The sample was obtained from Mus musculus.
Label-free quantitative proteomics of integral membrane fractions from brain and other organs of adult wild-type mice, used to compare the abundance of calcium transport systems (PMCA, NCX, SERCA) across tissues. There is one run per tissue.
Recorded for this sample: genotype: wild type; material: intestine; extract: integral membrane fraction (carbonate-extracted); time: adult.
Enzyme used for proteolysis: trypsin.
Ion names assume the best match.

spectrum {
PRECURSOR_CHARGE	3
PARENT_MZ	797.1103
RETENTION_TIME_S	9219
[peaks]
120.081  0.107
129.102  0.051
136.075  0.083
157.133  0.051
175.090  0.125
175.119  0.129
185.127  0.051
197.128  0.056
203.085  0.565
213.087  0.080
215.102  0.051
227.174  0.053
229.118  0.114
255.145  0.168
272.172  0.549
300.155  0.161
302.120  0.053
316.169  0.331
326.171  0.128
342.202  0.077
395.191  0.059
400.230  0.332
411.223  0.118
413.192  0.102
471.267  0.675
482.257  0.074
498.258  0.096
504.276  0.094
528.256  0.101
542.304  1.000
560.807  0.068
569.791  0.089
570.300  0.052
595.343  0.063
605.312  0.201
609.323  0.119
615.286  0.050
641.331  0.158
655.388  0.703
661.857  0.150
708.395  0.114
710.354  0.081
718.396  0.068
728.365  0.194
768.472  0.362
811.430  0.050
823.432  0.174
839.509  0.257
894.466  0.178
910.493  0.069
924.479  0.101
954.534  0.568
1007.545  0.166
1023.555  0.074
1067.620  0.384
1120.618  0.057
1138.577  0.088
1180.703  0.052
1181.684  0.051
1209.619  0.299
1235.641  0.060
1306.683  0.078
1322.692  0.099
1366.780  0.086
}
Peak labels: 175.12 (y1 +R), 272.17 (y2 +P), 400.23 (y3 +Q), 471.27 (y4 +A), 542.30 (y5 +A), 655.39 (y6 +L), 768.47 (y7 +L), 839.51 (y8 +A), 954.53 (y9 +D), 1067.62 (y10 +I), 1180.70 (y11 +I), 203.09 (b2 +MA), 316.17 (b3 +L), 641.33 (b6 +PDL), 728.37 (b7 +S), 924.48 (b9 +PV), 1023.56 (b10 +V), 1138.58 (b11 +D), 1209.62 (b12 +A), 1322.69 (b13 +I), 255.15 (y2-NH3), 710.35 (b7-H2O), 175.09 (a2), 157.13 (internal AL-CO), 185.13 (internal AL), 197.13 (internal PV), 213.09 (internal PD), 215.10 (internal VD), 227.17 (internal II), 229.12 (internal DL), 300.16 (internal DAI), 326.17 (internal LPD), 342.20 (internal IID), 411.22 (internal PVVD), 482.26 (internal PVVDA), 595.34 (internal PVVDAI), 609.32 (internal PDLSPV)
Hits:
- MALPDLSPVVDAIIDALLAAQPR - secure
Mods: none; Formula: C107H181N27O32S; Matched intensity: 77%; Bonds covered: 18 of 22; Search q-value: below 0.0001; Protein match: 11-beta-hydroxysteroid dehydrogenase type 2 (Hsd11b2, P51661); Location: 313-335; Taxon: Mus musculus; Precursor neutral mass: 2388.309 Da